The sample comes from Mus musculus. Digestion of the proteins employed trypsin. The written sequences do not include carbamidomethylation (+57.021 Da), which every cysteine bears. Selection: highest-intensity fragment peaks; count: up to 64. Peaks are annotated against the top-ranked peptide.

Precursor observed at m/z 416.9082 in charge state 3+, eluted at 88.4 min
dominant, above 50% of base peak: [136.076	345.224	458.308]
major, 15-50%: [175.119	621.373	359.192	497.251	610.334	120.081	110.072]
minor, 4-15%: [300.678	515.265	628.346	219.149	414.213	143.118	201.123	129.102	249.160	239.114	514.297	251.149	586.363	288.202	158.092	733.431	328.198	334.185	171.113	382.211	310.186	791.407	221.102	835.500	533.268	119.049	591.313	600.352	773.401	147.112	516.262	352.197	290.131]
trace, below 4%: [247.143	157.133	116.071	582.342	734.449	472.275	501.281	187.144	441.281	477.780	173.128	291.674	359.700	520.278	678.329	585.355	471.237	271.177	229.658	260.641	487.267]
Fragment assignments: 175.119 y1 | 288.202 y2 | 345.224 y3 | 458.308 y4 | 229.658 y4(2+) | 621.373 y5 | 734.449 y6 | 835.500 y7 | 414.213 b3 | 515.265 b4 | 628.346 b5 | 791.407 b6 | 158.092 y1-NH3 | 271.177 y2-NH3 | 328.198 y3-NH3 | 441.281 y4-NH3 | 477.780 y8-H2O(2+) | 497.251 b4-H2O | 610.334 b5-H2O | 773.401 b6-H2O | 249.160 a2 | 487.267 a4 | 600.352 a5 | 143.118 internal LG-CO | 171.113 internal LG | 221.102 internal HT-H2O | 239.114 internal HT | 251.149 internal LH | 334.185 internal LHT-H2O | 352.197 internal LHT | 110.072 immonium H | 136.076 immonium Y
Leading candidate: YLHTIYLGIR - 99%
Modified residues: none; Calculated monoisotopic mass: 1247.7026 Da; Precursor mass error: +0.1 ppm; Matched intensity: 72%; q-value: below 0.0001; Neutral mass: 1247.703 Da; Order not fixed by the main ion series: Y1-H3